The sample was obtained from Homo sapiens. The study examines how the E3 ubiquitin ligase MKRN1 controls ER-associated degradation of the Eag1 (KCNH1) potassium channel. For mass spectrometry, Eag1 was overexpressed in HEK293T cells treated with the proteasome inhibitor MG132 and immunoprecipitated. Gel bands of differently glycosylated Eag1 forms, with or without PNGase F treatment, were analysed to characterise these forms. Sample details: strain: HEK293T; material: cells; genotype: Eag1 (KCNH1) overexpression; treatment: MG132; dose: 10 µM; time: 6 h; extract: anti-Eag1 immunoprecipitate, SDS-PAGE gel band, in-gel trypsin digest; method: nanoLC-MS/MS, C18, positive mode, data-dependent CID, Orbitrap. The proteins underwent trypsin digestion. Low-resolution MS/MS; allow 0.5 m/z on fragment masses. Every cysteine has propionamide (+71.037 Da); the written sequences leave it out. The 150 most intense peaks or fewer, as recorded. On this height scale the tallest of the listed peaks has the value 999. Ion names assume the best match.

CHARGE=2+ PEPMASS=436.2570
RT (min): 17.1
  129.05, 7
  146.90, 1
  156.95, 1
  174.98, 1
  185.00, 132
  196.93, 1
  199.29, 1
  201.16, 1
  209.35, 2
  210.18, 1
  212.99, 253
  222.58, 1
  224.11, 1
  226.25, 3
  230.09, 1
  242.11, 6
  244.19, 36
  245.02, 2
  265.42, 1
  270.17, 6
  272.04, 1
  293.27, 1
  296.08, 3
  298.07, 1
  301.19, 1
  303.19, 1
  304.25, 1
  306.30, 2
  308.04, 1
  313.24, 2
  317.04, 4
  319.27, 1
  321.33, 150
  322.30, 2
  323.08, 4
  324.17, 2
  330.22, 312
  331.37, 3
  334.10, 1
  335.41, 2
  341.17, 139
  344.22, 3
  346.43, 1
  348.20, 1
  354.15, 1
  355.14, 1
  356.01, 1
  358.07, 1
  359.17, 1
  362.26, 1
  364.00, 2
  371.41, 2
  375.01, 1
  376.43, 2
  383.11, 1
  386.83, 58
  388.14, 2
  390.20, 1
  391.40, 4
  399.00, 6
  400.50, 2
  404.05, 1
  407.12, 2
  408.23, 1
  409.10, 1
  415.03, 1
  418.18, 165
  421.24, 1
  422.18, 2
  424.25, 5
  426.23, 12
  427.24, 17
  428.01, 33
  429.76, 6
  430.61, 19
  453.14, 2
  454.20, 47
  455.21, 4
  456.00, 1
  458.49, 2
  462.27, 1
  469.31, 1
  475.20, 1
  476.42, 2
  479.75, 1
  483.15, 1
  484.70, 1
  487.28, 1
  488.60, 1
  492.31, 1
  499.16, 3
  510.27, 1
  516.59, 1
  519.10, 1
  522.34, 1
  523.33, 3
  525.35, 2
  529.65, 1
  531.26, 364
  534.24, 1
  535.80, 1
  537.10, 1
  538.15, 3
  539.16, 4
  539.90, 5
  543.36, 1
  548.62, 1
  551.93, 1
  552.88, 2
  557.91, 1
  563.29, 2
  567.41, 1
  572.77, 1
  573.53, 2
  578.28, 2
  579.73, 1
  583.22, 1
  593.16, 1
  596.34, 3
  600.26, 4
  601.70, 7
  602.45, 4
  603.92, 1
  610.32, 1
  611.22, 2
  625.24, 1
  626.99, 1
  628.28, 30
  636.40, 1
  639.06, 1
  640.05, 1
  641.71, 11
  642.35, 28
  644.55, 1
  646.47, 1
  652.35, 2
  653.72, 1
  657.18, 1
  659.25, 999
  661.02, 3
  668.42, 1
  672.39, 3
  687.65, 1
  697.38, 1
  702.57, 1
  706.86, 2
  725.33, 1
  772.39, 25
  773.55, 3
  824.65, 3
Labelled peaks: 244.19 y2 +PK, 418.18 y3 +C, 531.26 y4 +I, 659.25 y5 +Q, 330.22 y5^2, 772.39 y6 +L, 386.83 y6^2, 212.99 b2 +VL, 341.17 b3 +Q, 454.20 b4 +I, 628.28 b5 +C, 642.35 y5-NH3, 185.00 a2, 455.21 b4 13C, 773.55 y6 13C
Leading candidate: VLQICPK, very high
Elemental formula: C39H70N10O10S
Theoretical neutral mass: 870.4997 Da
Explained intensity: 85%
Cleavages seen: 5 of 6
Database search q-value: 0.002
Source protein: Voltage-gated delayed rectifier potassium channel KCNH1 (KCNH1, O95259)
Residues: 555-561
Order not fixed by the main ion series: P6-K7